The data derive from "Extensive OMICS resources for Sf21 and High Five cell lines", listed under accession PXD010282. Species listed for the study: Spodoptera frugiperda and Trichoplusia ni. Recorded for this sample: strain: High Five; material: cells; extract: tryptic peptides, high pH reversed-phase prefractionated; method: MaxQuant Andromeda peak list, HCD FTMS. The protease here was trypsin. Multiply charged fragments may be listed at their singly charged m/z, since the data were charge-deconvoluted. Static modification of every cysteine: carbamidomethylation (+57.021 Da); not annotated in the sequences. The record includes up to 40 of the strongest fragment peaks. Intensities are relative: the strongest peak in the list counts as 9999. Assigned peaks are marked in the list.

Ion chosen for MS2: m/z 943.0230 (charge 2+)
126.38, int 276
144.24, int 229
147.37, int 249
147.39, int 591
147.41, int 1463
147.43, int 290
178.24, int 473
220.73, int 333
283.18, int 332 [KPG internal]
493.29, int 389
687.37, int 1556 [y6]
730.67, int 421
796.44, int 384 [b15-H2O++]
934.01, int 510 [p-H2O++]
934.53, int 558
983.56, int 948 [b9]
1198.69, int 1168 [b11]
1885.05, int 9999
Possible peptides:
#1 STIRPSLLDSKPGKEEK (possible, 60%)
#2 other (possible, 40%)
Precursor neutral mass: 1884.031 Da